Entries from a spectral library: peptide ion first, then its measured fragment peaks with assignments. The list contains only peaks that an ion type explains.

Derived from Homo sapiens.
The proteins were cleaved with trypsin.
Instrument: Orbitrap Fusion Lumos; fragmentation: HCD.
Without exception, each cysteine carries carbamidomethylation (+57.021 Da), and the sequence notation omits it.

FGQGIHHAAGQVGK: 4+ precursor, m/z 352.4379
101.071 [10] <Imm-Q>
110.071 [29] <Imm-H>
120.080 [100] <Imm-F>
129.066 [5] <int AG>
129.102 [23] <y1-H2O>
130.086 [12] <y1-NH3>
147.113 [11] <y1>
177.102 [4] <a2>
186.087 [10] <int GQ>
186.124 [9] <y2-H2O>
204.135 [32] <y2>
205.097 [4] <b2>
209.104 [5] <int HA>
275.127 [6] <int HH>
303.204 [10] <y3>
308.173 [6] <int GIH>
389.195 [4] <b7++>
414.236 [7] <y4-NH3>
445.234 [3] <int GIHH>
471.259 [6] <y5-NH3>
488.282 [5] <y5>
542.298 [4] <y6-NH3>
559.324 [3] <y6>
613.331 [4] <y7-NH3>
640.325 [5] <b6>
750.397 [4] <y8-NH3>
Certainty: 99%

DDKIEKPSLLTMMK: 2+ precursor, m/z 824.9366
104.053 [6] <Imm-M>
129.102 [100] <y1-H2O>
130.086 [12] <y1-NH3>
147.112 [17] <y1>
185.091 [10] <int PS>
278.153 [23] <y2>
341.144 [16] <b3-H2O>
359.158 [16] <b3>
409.196 [15] <y3>
411.262 [8] <int PSLL>
444.243 [9] <a4>
454.229 [22] <b4-H2O>
472.241 [35] <b4>
510.244 [21] <y4>
601.281 [15] <b5>
623.332 [8] <y5>
643.354 [9] <int PSLLTM>
920.495 [67] <y8>
1048.597 [17] <y9>
1177.630 [24] <y10>
1290.706 [12] <y11>
1371.730 [15] <b12>
Certainty: 99%